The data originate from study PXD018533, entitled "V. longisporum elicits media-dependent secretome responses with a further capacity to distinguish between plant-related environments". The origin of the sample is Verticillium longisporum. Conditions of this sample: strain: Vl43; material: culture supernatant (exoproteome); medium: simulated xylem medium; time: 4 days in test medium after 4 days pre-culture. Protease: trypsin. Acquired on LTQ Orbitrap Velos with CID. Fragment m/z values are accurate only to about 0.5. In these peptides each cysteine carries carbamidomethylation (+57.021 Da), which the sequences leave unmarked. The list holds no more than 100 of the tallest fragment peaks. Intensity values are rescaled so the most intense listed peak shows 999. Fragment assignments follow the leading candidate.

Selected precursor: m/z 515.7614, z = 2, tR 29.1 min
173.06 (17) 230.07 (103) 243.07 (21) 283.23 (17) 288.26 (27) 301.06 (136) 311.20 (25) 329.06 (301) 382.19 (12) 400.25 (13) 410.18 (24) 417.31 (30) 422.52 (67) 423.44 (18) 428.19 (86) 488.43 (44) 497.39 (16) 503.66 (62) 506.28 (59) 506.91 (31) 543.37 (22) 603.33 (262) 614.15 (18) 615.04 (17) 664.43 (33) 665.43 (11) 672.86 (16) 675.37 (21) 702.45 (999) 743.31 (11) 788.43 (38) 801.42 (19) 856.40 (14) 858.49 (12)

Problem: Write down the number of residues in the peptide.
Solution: The peptide is 10 residues long.

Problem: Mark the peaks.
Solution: y6 702.45, b4 329.06, y5 603.33, a4 301.06, b3 230.07, b5 428.19, y4 488.43, parent-H2O(2+) 506.91, y3 417.31, y2 288.26, b4-H2O 311.20, b5-H2O 410.18, b6 543.37, b2 173.06, b9 856.40, b8 743.31

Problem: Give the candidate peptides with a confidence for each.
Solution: DGGVVDAELR
Reliability: firm, 99%

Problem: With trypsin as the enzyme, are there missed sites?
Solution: No missed sites.

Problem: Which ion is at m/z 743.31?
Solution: The m/z 743.31 peak is b8, meaning the first 8 residues (DGGVVDAE), charge 1+.

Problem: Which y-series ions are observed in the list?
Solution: y2, y3, y4, y5 and y6.